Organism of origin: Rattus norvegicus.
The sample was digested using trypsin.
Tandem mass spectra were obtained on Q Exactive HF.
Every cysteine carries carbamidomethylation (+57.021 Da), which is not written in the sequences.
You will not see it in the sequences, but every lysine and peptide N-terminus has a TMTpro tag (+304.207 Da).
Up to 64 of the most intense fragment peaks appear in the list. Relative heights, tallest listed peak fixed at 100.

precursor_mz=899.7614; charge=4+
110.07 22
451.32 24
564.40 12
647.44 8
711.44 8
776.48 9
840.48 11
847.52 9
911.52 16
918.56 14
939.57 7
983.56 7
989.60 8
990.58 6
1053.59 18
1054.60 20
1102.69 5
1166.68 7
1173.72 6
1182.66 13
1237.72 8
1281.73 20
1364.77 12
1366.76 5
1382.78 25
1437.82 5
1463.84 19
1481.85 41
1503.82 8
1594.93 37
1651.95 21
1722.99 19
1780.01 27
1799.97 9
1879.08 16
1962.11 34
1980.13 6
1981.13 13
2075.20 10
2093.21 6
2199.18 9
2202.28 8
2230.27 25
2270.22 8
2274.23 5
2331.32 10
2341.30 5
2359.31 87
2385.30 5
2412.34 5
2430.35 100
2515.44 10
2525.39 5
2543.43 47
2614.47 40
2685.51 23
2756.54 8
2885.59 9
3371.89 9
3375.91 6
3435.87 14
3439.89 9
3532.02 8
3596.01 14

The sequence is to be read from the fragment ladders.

A neutral mass of 3595.016 Da follows from the precursor at m/z 899.7614 with charge 4+.

y ladder, starting at 19.018 for water plus a proton, read from the C-terminus:
y1 451.32: +432.30 = K(+304.21)
y2 564.40: +113.08 = L/I
y3 711.44: +147.04 = M(+15.99)
y4 840.48: +129.04 = E
y5 911.52: +71.04 = A
y7 1053.59: +142.07 = a gap consistent with A + A
y8 1166.68: +113.09 = L/I
y9 1237.72: +71.04 = A
y10 1366.76: +129.04 = E
y11 1503.82: +137.06 = H
Between the last y ion and the whole peptide (MH+): 2092.20 = a gap, not read here

Stepping through the b ions from the N-terminus, beginning from a proton (1.007):
b? 939.57: +938.56 = a gap, not read here
b? 1054.60: +115.03 = D
b? 1182.66: +128.06 = Q
b? 1281.73: +99.07 = V
b? 1382.78: +101.05 = T
b? 1481.85: +99.07 = V
b? 1594.93: +113.08 = L/I
b? 1651.95: +57.02 = G
b? 1722.99: +71.04 = A
b? 1780.01: +57.02 = G
b? 1879.08: +99.07 = V
b? 1980.13: +101.05 = T
b? 2093.21: +113.08 = L/I
b? 2230.27: +137.06 = H
b? 2359.31: +129.04 = E
b? 2430.35: +71.04 = A
b? 2543.43: +113.08 = L/I
b? 2614.47: +71.04 = A
b? 2685.51: +71.04 = A
b? 2756.54: +71.03 = A
b? 2885.59: +129.05 = E
Mass difference, last b ion to MH+ minus H2O: 692.42 = a gap, not read here

Sequence with mass gaps: [938.56]DQVTVLGAGVTLHEALAAAEM(ox)LK. Leu and Ile weigh the same, so both are written L.

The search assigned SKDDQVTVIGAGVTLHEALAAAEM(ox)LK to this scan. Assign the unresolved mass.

938.56: (tmtpro)-SK(tmtpro)D, 938.568 by calculation
Whole peptide: calculated 3595.011 Da, measured 3595.016.

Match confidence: confident, 99%
Ions assigned: 451.32 y1, 564.40 y2, 711.44 y3, 840.48 y4, 911.52 y5, 1053.59 y7, 1166.68 y8, 1237.72 y9, 1366.76 y10, 1503.82 y11, 939.57 b3, 1054.60 b4, 1182.66 b5, 1281.73 b6, 1382.78 b7, 1481.85 b8, 1594.93 b9, 1651.95 b10, 1722.99 b11, 1780.01 b12, 1879.08 b13, 1980.13 b14, 2093.21 b15, 2230.27 b16, 2359.31 b17, 2430.35 b18, 2543.43 b19, 2614.47 b20, 2685.51 b21, 2756.54 b22, 2885.59 b23, 647.44 y3-CH4SO, 776.48 y4-CH4SO, 847.52 y5-CH4SO, 918.56 y6-CH4SO, 989.60 y7-CH4SO, 1102.69 y8-CH4SO, 1173.72 y9-CH4SO, 1364.77 b7-H2O, 1463.84 b8-H2O, 1962.11 b14-H2O, 2075.20 b15-H2O, 2341.30 b17-H2O, 2412.34 b18-H2O, 2202.28 a16, 2331.32 a17, 2515.44 a19, 3596.01 p, 110.07 H immonium, 1981.13 b14 iso1